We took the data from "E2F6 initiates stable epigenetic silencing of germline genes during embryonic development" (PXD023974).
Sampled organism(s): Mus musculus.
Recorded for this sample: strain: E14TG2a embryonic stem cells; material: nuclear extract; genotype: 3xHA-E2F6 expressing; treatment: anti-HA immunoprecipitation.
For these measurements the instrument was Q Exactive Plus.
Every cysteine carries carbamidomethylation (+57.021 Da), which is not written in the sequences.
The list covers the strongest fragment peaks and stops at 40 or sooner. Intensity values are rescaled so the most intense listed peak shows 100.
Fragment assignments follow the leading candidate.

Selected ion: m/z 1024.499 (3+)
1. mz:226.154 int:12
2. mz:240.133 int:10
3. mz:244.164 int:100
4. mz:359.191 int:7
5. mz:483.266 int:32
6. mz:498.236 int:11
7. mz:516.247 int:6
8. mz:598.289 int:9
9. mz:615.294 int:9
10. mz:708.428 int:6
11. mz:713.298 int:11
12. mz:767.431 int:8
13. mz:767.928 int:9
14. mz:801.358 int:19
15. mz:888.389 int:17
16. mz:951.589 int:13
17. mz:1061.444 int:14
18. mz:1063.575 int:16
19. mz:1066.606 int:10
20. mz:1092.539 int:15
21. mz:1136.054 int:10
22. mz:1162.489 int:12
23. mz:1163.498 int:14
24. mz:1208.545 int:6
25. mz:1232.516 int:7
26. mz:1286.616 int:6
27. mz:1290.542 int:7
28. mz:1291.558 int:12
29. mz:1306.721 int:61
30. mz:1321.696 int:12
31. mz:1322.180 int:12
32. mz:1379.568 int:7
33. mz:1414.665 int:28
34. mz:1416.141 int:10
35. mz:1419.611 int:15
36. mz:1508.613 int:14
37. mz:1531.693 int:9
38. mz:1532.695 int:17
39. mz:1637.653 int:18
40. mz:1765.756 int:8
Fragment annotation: y2 +PK (244.164); y3 +D (359.191); y9 (951.589); y12 +PEE (1306.721); y19^2+ (1092.539); y20^2+ +S (1136.054); y23^2+ +DAD (1286.616); b5 (615.294); b7 +AD (801.358); b8 +S (888.389); b11 +PSC (1232.516); b12 +F (1379.568); b13 +E (1508.613); b14 +E (1637.653); b15 +K (1765.756); b21^2+ (1208.545); b25^2+ (1414.665); y2-H2O (226.154)
Call: KLEEDADSPSCFEEKPEEPVVLALDPK
Confidence: 0.99
PTMs: only the fixed ones; Formula: C134H211N31O49S; Bonds covered: 13 of 26; Organism: Mus musculus; Precursor neutral mass: 3070.475 Da; Order not fixed by the main ion series: K1-E4, A6-D7, P9-C11, P16-E18, P19-V21, L22-L24, P26-K27